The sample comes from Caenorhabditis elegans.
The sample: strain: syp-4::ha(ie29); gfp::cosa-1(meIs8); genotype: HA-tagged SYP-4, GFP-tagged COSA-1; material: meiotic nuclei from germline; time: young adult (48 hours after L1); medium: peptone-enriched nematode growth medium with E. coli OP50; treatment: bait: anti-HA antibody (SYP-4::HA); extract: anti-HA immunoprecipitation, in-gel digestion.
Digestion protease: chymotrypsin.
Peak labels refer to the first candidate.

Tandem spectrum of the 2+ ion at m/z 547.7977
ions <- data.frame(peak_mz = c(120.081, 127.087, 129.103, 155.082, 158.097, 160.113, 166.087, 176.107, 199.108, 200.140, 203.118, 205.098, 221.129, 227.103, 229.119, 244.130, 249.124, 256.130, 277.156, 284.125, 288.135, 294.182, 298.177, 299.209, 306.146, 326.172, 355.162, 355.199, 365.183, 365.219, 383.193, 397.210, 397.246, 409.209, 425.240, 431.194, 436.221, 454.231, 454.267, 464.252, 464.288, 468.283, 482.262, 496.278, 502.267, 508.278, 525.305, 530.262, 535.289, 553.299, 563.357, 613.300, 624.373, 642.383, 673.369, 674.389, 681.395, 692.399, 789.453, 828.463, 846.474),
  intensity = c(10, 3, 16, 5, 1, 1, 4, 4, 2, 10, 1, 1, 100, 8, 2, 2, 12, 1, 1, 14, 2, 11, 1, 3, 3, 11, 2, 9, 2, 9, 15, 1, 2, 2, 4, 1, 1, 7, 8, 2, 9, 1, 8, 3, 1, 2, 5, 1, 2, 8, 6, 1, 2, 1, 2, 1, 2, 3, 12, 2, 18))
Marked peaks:
y1 +F: 166.087
y2 +K: 294.182
y3 +A: 365.219
y4 +V: 464.288
y5 +V: 563.357
y6 +E: 692.399
y7 +P: 789.453
y8 +G: 846.474
b2 +TF: 249.124
b3 +G: 306.146
y2-NH3: 277.156
y6-H2O: 674.389
y8-H2O: 828.463
b3-H2O: 288.135
b6-H2O: 613.300
a2: 221.129
int. GP-CO: 127.087
int. GP: 155.082
int. PE-CO: 199.108
int. AK: 200.140
int. FG: 205.098
int. PE: 227.103
int. EV: 229.119
int. GPE: 284.125
int. VAK: 299.209
int. PEV: 326.172
int. GPEV: 383.193
int. PEVV: 425.240
int. FGPE: 431.194
int. PEVVA: 496.278
int. PEVVAK: 624.373
imm. F: 120.081
Peptide call: TFGPEVVAKF (confidence 99%)
Calculated mass: 1093.5808 Da; Backbone bonds with an ion: 8 of 9; From protein: Serine/threonine-protein phosphatase PP1-beta (gsp-2, P48727); Protein's organism: Caenorhabditis elegans; Stretches of unproven order: T1-F2